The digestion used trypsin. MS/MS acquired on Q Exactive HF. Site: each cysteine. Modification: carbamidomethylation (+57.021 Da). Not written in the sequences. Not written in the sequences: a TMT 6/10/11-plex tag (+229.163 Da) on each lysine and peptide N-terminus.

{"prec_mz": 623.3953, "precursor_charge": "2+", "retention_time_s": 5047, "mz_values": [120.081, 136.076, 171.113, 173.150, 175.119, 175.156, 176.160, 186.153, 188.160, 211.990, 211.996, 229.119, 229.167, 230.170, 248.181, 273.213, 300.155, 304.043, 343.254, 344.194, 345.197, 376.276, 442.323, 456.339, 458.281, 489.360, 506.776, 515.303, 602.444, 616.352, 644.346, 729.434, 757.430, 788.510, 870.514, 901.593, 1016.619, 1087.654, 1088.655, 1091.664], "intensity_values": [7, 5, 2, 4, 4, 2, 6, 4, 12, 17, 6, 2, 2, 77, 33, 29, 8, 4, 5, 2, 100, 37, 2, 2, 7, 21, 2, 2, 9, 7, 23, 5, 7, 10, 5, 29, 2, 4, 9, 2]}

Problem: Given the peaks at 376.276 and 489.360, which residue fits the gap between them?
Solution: Measured gap 113.084 versus residue mass 113.084: a match to leucine or isoleucine (L/I).

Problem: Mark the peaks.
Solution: 171.113: LG internal, 230.170: tag ion, 300.155: LGE internal, 345.197: b1, 376.276: y1, 458.281: b2, 489.360: y2, 515.303: b3, 602.444: y3, 616.352: a4, 644.346: b4, 729.434: a5, 757.430: b5, 788.510: y5, 870.514: b6, 901.593: y6

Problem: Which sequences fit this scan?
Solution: {"N[Deamidated]LGEILK": "99%"}

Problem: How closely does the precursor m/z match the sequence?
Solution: The calculated value is m/z 623.3946, and the resulting error is +1.2 ppm.

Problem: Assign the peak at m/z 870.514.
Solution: The ion b6 accounts for m/z 870.514: the first 6 residues (NLGEIL), charge 1+.